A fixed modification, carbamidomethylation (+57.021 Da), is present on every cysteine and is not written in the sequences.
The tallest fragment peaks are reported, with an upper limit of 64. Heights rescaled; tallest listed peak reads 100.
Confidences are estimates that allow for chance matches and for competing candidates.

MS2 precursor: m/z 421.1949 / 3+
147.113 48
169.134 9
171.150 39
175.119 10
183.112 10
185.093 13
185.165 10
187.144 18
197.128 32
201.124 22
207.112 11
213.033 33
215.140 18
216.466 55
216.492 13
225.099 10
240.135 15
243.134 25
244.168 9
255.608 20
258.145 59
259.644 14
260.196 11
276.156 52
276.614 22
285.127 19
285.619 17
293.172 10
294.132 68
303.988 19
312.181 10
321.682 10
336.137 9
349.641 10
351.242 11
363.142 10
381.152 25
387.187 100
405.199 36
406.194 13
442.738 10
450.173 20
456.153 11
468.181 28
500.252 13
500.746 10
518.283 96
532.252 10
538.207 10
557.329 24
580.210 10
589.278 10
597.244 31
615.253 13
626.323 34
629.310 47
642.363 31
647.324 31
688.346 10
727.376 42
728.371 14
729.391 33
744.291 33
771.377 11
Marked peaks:
147.113	y1 +K
276.156	y2 +E
405.199	y3 +E
518.283	y4 +L
259.644	y4++
647.324	y5 +E
381.152	b3 +DQH
468.181	b4 +S
615.253	b5 +F
744.291	b6 +E
258.145	y2-H2O
387.187	y3-H2O
629.310	y5-H2O
500.746	y8-H2O++
363.142	b3-H2O
450.173	b4-H2O
597.244	b5-H2O
215.140	int EL-CO
225.099	int HS
243.134	int EL
Ranking: {"DQHSFELEEK": "confident, 99%"}
Modified residues: none
Calculated monoisotopic mass: 1260.5622 Da
Precursor error: +0.5 ppm
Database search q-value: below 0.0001
Source protein: Atlastin GTPase 3 (ATL3, A0AAA9TZB6)
Location: 116-125
Protein's organism: Bos taurus

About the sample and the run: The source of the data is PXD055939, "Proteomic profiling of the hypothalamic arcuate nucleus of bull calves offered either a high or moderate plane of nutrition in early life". This sample is of Bos taurus origin. Experimental condition: material: hypothalamic arcuate nucleus. Digestion: trypsin. The spectra come from Q Exactive HF, and fragmentation was by HCD.